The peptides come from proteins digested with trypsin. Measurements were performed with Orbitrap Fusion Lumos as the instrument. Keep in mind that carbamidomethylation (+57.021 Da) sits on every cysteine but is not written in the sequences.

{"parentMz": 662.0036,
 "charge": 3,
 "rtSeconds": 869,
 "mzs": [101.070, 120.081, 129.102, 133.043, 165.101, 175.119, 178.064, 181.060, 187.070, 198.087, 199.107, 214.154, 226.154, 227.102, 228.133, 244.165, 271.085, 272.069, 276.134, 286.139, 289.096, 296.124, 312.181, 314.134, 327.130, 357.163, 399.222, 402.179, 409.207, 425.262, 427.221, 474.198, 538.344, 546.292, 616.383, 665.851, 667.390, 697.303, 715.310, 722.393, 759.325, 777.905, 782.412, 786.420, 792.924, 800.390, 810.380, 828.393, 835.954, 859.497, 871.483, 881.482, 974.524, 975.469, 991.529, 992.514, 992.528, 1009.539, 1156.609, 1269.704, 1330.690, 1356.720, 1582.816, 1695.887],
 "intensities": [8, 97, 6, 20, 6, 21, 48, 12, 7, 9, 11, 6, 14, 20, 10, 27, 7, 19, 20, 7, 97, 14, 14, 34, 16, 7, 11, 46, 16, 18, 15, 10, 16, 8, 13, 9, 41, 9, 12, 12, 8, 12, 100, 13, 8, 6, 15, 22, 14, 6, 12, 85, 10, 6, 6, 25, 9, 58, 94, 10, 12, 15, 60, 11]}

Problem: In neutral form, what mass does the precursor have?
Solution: 1982.989 Da [(m/z − 1.00728) × 3].

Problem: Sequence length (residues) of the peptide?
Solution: The peptide is 16 residues long.

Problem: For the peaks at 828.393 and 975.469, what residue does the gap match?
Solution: Between the peaks lies a gap of 147.076, matching phenylalanine (F), for which the residue mass is 147.068.

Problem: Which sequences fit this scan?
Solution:
* CQLPESIFQVDELLHR (prob. 0.99)

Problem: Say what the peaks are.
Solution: 782.412 is y6, 120.081 is imm. F, 289.096 is b2, 1156.609 is y9, 881.482 is y7, 1582.816 is y13, 1009.539 is y8, 402.179 is b3, 667.390 is y5, 314.134 is int(PES), 992.514 is y8-NH3, 828.393 is b7, 175.119 is y1, 276.134 is int(FQ), 227.102 is int(PE), 133.043 is a1, 272.069 is b2-NH3, 425.262 is y3, 538.344 is y4, 427.221 is int(LPES), 810.380 is b7-H2O, 1356.720 is y11, 312.181 is y2, 296.124 is int(PES-H2O), 715.310 is b6, 1695.887 is y14, 199.107 is int(PE-CO), 228.133 is int(QV), 1269.704 is y10, 697.303 is b6-H2O, 101.070 is imm. Q, 271.085 is b2-H2O, 975.469 is b8, 991.529 is y8-H2O